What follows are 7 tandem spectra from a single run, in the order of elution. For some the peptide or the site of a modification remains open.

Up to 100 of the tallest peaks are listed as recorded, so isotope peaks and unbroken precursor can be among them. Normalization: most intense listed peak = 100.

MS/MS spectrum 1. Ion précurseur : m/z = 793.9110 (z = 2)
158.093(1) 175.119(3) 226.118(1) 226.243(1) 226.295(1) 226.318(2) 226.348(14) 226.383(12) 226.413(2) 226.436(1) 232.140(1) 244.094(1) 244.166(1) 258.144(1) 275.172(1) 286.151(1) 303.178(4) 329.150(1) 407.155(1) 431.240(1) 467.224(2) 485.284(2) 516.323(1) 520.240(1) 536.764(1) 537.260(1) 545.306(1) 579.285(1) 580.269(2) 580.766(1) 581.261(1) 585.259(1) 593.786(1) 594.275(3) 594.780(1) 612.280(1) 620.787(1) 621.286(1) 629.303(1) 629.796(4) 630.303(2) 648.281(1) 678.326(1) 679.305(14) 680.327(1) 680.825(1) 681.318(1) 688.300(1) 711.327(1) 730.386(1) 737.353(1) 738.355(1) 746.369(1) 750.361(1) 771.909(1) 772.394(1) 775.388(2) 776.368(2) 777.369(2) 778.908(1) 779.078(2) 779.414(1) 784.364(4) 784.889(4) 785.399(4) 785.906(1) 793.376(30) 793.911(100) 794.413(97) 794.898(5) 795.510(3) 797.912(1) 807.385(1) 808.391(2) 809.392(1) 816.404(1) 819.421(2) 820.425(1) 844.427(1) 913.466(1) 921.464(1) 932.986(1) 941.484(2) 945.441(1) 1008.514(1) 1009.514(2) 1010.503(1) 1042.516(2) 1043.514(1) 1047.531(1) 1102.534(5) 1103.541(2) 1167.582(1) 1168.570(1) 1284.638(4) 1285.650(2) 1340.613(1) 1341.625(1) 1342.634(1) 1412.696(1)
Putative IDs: {"LSQRPTTEELEQR": 0.99}
What each peak is:
158.093	y1-NH3
175.119	y1
286.151	y2-NH3
303.178	y2
485.284	b4
545.306	y4
793.911	p^2
794.413	p^2 iso1
913.466	b8
1042.516	b9
1043.514	b9 iso1
1102.534	y9
1103.541	y9 iso1
1284.638	b11
1285.650	b11 iso1
1412.696	b12

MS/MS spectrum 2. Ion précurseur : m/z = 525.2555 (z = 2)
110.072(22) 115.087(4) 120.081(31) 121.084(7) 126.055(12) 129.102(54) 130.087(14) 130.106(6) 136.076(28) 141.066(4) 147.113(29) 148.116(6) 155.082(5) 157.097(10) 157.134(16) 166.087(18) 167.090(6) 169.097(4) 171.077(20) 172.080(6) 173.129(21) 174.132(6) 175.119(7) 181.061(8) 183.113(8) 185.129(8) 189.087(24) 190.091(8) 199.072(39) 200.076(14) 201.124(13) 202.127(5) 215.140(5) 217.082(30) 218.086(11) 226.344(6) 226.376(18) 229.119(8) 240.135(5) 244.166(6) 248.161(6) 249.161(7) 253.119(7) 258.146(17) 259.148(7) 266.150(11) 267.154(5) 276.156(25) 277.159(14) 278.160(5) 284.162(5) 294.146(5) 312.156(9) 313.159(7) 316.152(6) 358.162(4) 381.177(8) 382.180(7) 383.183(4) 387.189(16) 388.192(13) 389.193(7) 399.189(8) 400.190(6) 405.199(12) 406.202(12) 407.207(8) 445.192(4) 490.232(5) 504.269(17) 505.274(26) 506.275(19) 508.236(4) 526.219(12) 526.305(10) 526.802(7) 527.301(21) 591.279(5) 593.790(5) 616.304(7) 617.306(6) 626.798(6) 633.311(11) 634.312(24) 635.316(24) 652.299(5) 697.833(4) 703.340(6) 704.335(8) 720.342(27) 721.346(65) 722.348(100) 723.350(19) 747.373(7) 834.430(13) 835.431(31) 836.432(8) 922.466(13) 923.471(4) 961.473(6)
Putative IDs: {"ESLSEVEEK": 0.99}
What each peak is:
129.102	y1-H2O
130.087	y1-NH3
130.106	y1-H2O iso1
147.113	y1
148.116	y1 iso1
189.087	a2
190.091	a2 iso1
199.072	b2-H2O
200.076	b2-H2O iso1
217.082	b2
218.086	b2 iso1
258.146	y2-H2O
259.148	y2-H2O iso1
276.156	y2
312.156	b3-H2O
316.152	int. SEV
358.162	int. EVE
387.189	y3-H2O
399.189	b4-H2O
405.199	y3
445.192	int. SEVE
504.269	y4
633.311	y5
720.342	y6

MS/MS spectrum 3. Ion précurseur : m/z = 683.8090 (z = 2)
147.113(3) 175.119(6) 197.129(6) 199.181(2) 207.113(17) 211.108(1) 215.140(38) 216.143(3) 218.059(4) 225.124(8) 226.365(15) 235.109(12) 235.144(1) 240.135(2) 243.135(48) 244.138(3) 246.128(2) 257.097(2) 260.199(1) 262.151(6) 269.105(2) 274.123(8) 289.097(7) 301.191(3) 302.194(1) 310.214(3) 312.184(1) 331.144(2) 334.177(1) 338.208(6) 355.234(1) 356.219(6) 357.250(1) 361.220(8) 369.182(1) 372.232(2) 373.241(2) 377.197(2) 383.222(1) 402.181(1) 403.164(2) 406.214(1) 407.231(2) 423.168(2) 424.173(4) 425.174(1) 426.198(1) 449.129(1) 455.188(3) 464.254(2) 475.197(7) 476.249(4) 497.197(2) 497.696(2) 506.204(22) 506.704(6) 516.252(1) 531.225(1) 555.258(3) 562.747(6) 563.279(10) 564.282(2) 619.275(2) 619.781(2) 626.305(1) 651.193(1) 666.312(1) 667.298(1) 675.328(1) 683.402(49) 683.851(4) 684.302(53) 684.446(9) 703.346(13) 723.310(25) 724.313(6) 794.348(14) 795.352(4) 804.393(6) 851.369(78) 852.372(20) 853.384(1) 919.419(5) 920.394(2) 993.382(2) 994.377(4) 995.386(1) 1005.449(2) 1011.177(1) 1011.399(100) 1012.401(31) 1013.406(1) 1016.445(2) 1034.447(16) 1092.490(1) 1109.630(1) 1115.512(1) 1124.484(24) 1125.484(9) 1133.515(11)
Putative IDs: {"ELIC[Carbamidomethyl]GAC[Carbamidomethyl]SDVSR": 0.99}
What each peak is:
175.119	y1
215.140	a2
216.143	a2 iso1
218.059	int. C[Carbamidomethyl]G
225.124	b2-H2O
243.135	b2
244.138	b2 iso1
246.128	int. IC[Carbamidomethyl]-CO
262.151	y2
274.123	int. IC[Carbamidomethyl]
289.097	int. C[Carbamidomethyl]GA
331.144	int. IC[Carbamidomethyl]G
338.208	b3-H2O
356.219	b3
361.220	y3
402.181	int. IC[Carbamidomethyl]GA
449.129	int. C[Carbamidomethyl]GAC[Carbamidomethyl]
476.249	y4
497.197	y9-H2O^2
497.696	y9-H2O^2 iso1
506.204	y9^2
506.704	y9^2 iso1
516.252	b4
555.258	b5-H2O
562.747	y10^2
563.279	y5
564.282	y5 iso1
723.310	y6
724.313	y6 iso1
794.348	y7
795.352	y7 iso1
851.369	y8
852.372	y8 iso1
993.382	y9-H2O
994.377	y9-NH3
995.386	y9-NH3 iso1
1011.399	y9
1012.401	y9 iso1
1013.406	y9 iso2
1124.484	y10
1125.484	y10 iso1

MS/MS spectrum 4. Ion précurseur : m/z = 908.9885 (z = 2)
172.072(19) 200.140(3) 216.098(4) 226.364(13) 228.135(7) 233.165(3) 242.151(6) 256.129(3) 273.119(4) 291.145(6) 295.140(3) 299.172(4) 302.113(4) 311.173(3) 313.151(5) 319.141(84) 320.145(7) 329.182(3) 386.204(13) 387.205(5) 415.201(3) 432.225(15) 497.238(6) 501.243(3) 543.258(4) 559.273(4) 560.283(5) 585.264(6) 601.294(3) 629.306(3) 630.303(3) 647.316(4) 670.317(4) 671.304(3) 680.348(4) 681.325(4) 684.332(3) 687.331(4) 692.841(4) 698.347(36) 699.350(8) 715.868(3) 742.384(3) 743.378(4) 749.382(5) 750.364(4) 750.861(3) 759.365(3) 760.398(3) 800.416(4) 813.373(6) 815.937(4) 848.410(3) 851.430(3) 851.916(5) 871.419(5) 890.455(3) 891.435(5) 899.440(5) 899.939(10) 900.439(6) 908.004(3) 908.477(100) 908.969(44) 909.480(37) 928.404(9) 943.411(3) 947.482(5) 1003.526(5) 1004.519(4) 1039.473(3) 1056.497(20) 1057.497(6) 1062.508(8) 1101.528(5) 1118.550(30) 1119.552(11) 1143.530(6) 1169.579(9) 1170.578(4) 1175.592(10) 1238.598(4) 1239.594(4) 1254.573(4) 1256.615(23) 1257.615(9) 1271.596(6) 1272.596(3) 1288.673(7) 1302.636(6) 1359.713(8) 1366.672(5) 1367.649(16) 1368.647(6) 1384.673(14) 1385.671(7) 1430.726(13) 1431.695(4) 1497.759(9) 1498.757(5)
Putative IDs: {"SVSIAALLDVNKEESNK": 0.90}
What each peak is:
256.129	b3-H2O
815.937	y15^2
848.410	y7
947.482	y8
1062.508	y9
1175.592	y10
1288.673	y11
1359.713	y12

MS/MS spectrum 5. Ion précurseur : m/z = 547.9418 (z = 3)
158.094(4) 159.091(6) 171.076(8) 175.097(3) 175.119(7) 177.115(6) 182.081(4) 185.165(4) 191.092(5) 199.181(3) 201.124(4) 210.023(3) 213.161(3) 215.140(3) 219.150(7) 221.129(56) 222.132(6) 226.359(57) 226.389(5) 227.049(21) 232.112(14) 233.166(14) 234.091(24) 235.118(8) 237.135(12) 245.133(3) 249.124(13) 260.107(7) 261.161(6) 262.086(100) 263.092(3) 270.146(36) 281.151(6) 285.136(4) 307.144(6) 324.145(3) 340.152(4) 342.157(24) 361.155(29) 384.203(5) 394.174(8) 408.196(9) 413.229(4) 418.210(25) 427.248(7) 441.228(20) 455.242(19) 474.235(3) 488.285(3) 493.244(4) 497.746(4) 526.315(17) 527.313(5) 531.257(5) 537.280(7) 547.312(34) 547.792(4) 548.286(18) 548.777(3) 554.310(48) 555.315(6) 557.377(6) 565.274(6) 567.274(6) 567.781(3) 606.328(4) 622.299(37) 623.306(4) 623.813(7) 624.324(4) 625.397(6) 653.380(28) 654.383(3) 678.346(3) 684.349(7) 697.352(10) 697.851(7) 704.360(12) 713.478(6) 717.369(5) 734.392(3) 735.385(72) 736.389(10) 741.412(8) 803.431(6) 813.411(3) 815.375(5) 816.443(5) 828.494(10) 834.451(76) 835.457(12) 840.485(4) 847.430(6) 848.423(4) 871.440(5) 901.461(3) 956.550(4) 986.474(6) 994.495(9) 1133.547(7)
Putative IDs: {"TFFLFDHQLVSC[Carbamidomethyl]K": 0.90}
What each peak is:
221.129	a2
222.132	a2 iso1
249.124	b2
307.144	y2
394.174	y3
493.244	y4
567.274	y9^2
567.781	y9^2 iso1
606.328	y5
623.813	y10^2
697.352	y11^2
697.851	y11^2 iso1
717.369	y6-NH3
734.392	y6
871.440	y7
986.474	y8
1133.547	y9

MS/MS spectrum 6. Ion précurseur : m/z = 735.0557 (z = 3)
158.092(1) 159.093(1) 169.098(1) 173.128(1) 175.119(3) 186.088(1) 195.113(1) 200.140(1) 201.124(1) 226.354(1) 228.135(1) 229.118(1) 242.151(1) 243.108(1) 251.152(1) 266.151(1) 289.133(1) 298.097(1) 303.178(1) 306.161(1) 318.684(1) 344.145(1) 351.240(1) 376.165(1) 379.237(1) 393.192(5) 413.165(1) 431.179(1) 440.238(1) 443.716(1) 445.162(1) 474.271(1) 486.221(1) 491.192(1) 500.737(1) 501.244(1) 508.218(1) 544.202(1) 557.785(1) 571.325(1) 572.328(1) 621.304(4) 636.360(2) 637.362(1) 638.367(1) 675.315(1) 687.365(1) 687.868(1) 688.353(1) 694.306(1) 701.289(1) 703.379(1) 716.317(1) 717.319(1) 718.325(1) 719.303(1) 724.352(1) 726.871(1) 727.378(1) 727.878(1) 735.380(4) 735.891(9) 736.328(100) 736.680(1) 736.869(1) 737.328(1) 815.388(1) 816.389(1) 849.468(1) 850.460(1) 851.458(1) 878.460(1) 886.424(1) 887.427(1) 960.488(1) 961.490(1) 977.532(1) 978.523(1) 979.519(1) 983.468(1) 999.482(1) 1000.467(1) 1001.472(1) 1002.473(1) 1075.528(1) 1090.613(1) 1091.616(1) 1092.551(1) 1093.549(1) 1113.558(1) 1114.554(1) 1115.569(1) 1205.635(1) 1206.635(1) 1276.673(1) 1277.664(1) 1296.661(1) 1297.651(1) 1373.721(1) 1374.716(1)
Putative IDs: {"C[Carbamidomethyl]HFSALVANIIQNVPVHQR": 0.99}
What each peak is:
158.092	y1-NH3
175.119	y1
298.097	b2
303.178	y2
318.684	y5^2
440.238	y3
443.716	b8^2
445.162	b3
500.737	b9^2
501.244	b9^2 iso1
636.360	y5
637.362	y5 iso1
638.367	y5 iso2
716.317	b6
717.319	b6 iso1
815.388	b7
816.389	b7 iso1
849.468	y7
886.424	b8
887.427	b8 iso1
977.532	y8
1000.467	b9
1001.472	b9 iso1
1002.473	b9 iso2
1090.613	y9
1091.616	y9 iso1
1113.558	b10
1114.554	b10 iso1

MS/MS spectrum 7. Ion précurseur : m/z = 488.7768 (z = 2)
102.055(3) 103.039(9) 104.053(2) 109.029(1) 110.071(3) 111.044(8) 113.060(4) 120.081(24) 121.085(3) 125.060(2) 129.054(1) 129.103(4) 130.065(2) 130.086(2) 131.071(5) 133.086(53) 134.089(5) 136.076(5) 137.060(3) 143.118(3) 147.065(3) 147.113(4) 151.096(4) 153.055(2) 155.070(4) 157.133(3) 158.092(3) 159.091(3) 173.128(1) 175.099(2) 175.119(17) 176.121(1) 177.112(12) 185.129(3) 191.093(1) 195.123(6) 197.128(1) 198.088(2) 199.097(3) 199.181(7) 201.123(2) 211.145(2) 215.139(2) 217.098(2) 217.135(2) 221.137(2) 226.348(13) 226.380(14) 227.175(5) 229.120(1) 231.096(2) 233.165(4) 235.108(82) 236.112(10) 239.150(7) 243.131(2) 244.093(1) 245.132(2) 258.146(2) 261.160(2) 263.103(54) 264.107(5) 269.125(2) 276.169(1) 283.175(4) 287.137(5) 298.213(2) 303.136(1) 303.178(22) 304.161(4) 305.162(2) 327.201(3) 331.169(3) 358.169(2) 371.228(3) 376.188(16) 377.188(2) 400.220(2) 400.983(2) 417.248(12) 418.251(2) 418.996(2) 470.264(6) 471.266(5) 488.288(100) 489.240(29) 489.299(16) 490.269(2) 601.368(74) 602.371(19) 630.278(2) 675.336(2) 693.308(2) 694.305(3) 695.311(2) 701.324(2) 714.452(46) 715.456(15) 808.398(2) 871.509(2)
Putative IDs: {"DFILAIER": 0.80, "DFLLALER": 0.15}
The sequence fits with Ile and with Leu.
What each peak is, assuming the first:
102.055	imm. E
120.081	imm. F
121.085	imm. F iso1
157.133	int. LA-CO
158.092	y1-NH3
175.119	y1
176.121	y1 iso1
185.129	int. LA
199.181	int. IL-CO
227.175	int. IL
233.165	int. FI-CO
235.108	a2
236.112	a2 iso1
261.160	int. FI
263.103	b2
264.107	b2 iso1
287.137	y2-NH3
298.213	int. ILA
304.161	y2
305.162	y2 iso1
376.188	b3
377.188	b3 iso1
400.220	y3-NH3
417.248	y3
418.251	y3 iso1
601.368	y5
602.371	y5 iso1
714.452	y6
715.456	y6 iso1

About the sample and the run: The sample was obtained from Homo sapiens. The enzyme used for digestion was trypsin. Spectra from Orbitrap Exploris 480, fragmentation method HCD.